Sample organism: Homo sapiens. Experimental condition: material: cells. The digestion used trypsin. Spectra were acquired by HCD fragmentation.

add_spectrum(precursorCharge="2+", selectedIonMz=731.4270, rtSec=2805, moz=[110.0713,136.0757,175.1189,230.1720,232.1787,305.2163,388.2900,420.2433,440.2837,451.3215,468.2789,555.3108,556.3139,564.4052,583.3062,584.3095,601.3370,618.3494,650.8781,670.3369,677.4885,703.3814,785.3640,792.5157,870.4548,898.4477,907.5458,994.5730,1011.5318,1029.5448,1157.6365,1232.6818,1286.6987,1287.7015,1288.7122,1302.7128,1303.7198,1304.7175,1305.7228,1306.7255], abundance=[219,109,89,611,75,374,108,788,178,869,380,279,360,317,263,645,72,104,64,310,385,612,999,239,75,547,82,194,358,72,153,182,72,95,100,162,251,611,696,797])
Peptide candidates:
1) [TMTpro]-YSDDLLK[TMTpro] | 0.99
Molecular formula: C54[13C]14H110N10[15N]4O20; Calculated mass: 1460.8372 Da; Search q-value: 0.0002; Protein match: Queuosine 5'-phosphate N-glycosylase/hydrolase (QNG1, Q5T6V5); Taxon: Homo sapiens; Observed mass: 1460.839 Da
Fragment assignments: 136.08 -> immonium Y | 305.22 -> cleaved tag | 440.28 -> a1 | 451.32 -> y1 | 468.28 -> b1 | 555.31 -> b2 | 564.41 -> y2 | 670.34 -> b3 | 677.49 -> y3 | 785.36 -> b4 | 792.52 -> y4 | 870.45 -> a5 | 898.45 -> b5 | 907.55 -> y5 | 994.57 -> y6 | 1011.53 -> b6